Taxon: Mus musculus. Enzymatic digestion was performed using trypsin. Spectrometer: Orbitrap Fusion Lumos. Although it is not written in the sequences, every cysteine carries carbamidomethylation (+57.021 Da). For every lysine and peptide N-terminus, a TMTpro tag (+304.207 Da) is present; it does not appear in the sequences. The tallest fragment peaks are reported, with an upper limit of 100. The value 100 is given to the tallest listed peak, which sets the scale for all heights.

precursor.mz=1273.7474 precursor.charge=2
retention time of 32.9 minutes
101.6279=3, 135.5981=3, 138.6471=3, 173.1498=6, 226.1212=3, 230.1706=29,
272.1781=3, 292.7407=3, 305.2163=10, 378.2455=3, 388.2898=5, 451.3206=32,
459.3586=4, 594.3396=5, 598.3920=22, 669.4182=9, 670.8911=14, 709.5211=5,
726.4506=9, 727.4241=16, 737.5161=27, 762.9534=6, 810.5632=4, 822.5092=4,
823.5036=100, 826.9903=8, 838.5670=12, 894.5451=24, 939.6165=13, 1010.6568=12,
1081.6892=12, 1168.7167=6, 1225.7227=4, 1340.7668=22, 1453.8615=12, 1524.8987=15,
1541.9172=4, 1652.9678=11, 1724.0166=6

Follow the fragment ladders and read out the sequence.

From precursor m/z 1273.7474 and charge 2+, the neutral mass comes to 2545.480 Da.

From a start of water plus a proton (19.018), the y ions read from the C-terminal end:
y1 451.3206: +432.3028 = K(+304.21)
y2 598.3920: +147.0714 = F
y3 669.4182: +71.0262 = A
y4 726.4506: +57.0324 = G
y5 823.5036: +97.0530 = P
y6 894.5451: +71.0415 = A
End of the y ladder to MH+: 1651.94 = an unresolved gap

The b ions, taken from the N-terminus, build up from a proton (1.007):
b1 737.5161: +736.5088 = K(+304.21) with the terminal +304.21
b2 838.5670: +101.0509 = T
b3 939.6165: +101.0495 = T
b4 1010.6568: +71.0403 = A
b5 1081.6892: +71.0324 = A
b6 1168.7167: +87.0275 = S
b7 1225.7227: +57.0060 = G
b8 1340.7668: +115.0441 = D
b9 1453.8615: +113.0947 = L/I
b10 1524.8987: +71.0372 = A
b11 1652.9678: +128.0691 = Q
b12 1724.0166: +71.0488 = A

The matched sequence, KTTAASGDLAQAPGAFK, has a theoretical mass of 2545.469 Da. Telling L from I takes more than these masses.

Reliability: confident, 99%
Fragment ions: 226.1212 -> int APG; 305.2163 -> whole tag; 451.3206 -> y1; 598.3920 -> y2; 669.4182 -> y3; 670.8911 -> b8++; 709.5211 -> a1; 726.4506 -> y4; 727.4241 -> b9++; 737.5161 -> b1; 762.9534 -> b10++; 810.5632 -> a2; 823.5036 -> y5; 826.9903 -> b11++; 838.5670 -> b2; 894.5451 -> y6; 939.6165 -> b3; 1010.6568 -> b4; 1081.6892 -> b5; 1168.7167 -> b6; 1225.7227 -> b7; 1340.7668 -> b8; 1453.8615 -> b9; 1524.8987 -> b10; 1652.9678 -> b11; 1724.0166 -> b12